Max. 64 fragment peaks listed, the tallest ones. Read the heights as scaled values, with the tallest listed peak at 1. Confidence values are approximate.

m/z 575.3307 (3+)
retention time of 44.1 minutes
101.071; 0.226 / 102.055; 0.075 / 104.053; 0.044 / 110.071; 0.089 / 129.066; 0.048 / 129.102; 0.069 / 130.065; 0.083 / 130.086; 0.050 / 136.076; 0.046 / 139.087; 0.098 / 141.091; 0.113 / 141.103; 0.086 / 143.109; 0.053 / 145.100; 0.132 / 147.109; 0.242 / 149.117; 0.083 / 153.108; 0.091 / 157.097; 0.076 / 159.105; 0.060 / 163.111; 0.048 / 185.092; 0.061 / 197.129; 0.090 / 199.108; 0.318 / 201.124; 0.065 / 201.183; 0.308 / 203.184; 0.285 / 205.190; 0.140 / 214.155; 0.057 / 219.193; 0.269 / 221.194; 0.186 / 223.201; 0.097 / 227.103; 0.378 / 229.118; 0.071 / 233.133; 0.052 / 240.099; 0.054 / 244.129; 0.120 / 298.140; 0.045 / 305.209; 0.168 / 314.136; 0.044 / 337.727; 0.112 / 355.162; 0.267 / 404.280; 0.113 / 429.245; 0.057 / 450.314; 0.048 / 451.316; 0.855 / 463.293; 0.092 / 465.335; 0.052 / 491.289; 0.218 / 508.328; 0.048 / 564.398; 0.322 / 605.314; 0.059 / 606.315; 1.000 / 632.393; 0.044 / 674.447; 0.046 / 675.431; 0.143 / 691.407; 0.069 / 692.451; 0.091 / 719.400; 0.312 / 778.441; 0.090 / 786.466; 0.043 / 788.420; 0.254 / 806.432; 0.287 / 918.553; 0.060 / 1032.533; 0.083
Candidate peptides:
* [iTRAQ8plex]-WDLSPEQIK[iTRAQ8plex] (0.99)
Precursor error: -3.7 ppm
Matched intensity: 59%
Backbone bonds with an ion: 7 of 8
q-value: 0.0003
Order not shown by the fragments: P5-E6
Identified fragments:
101.071; 0.226 (Imm-Q) / 102.055; 0.075 (Imm-E) / 104.053; 0.044 (unknown) / 110.071; 0.089 (unknown) / 129.066; 0.048 (unknown) / 129.102; 0.069 (unknown) / 130.065; 0.083 (unknown) / 130.086; 0.050 (unknown) / 136.076; 0.046 (unknown) / 139.087; 0.098 (unknown) / 141.091; 0.113 (unknown) / 141.103; 0.086 (unknown) / 143.109; 0.053 (unknown) / 145.100; 0.132 (unknown) / 147.109; 0.242 (unknown) / 149.117; 0.083 (unknown) / 153.108; 0.091 (unknown) / 157.097; 0.076 (internal SP-CO) / 159.105; 0.060 (unknown) / 163.111; 0.048 (unknown) / 185.092; 0.061 (internal SP) / 197.129; 0.090 (unknown) / 199.108; 0.318 (internal PE-CO) / 201.124; 0.065 (internal LS) / 201.183; 0.308 (unknown) / 203.184; 0.285 (unknown) / 205.190; 0.140 (unknown) / 214.155; 0.057 (unknown) / 219.193; 0.269 (unknown) / 221.194; 0.186 (unknown) / 223.201; 0.097 (unknown) / 227.103; 0.378 (internal PE) / 229.118; 0.071 (internal DL) / 233.133; 0.052 (unknown) / 240.099; 0.054 (unknown) / 244.129; 0.120 (unknown) / 298.140; 0.045 (unknown) / 305.209; 0.168 (cleaved tag) / 314.136; 0.044 (unknown) / 337.727; 0.112 (unknown) / 355.162; 0.267 (internal PEQ) / 404.280; 0.113 (unknown) / 429.245; 0.057 (unknown) / 450.314; 0.048 (unknown) / 451.316; 0.855 (y1) / 463.293; 0.092 (a1) / 465.335; 0.052 (unknown) / 491.289; 0.218 (b1) / 508.328; 0.048 (unknown) / 564.398; 0.322 (y2) / 605.314; 0.059 (unknown) / 606.315; 1.000 (b2) / 632.393; 0.044 (unknown) / 674.447; 0.046 (y3-H2O) / 675.431; 0.143 (y3-NH3) / 691.407; 0.069 (a3) / 692.451; 0.091 (y3) / 719.400; 0.312 (b3) / 778.441; 0.090 (unknown) / 786.466; 0.043 (unknown) / 788.420; 0.254 (b4-H2O) / 806.432; 0.287 (b4) / 918.553; 0.060 (y5) / 1032.533; 0.083 (b6)

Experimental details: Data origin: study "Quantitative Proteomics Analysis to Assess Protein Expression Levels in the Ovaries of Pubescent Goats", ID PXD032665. Sample from Capra hircus. The sample: strain: Anhui white goat; material: ovary; itraq mix: prepubertal and pubertal ovaries. Peptides were generated by digestion with trypsin. The instrument in this experiment was Q Exactive HF.